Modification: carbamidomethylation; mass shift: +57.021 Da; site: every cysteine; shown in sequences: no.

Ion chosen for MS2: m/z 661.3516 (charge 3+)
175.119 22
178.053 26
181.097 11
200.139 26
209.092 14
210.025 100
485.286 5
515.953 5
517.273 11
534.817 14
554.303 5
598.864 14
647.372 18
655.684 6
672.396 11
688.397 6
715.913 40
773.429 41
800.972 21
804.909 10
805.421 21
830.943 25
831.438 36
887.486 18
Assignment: (-17.03)-QPLDDSFKVNRNPVTLR
Probability: 99%
Formula: C87H140N26O27; Calculated mass: 1981.0381 Da; Backbone bonds with an ion: 9 of 16; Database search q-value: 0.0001; Protein: Transcriptional regulator, GntR family (PP_3649, Q88GR9); Residues: 4-20; Observed mass: 1981.033 Da; Residues whose order the peaks leave open: Q1-P2, N10-L16
Peaks accounted for: 175.119 y1+, 181.097 a2+, 209.092 b2+, 485.286 y8++, 534.817 y9++, 598.864 y10++, 655.684 parent-NH3+++, 672.396 y11++, 715.913 y12++, 773.429 y13++, 830.943 y14++, 831.438 y14++ isotope, 887.486 y15++

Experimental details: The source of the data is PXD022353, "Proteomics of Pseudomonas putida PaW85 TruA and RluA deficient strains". Sample origin: Pseudomonas putida KT2440. Conditions of this sample: strain: PaW85 (KT2440 isogenic); material: whole cells; genotype: wild type; medium: M9 glucose + casamino acids; time: mid-log phase. The sample was digested using trypsin. The instrument was LTQ Orbitrap XL.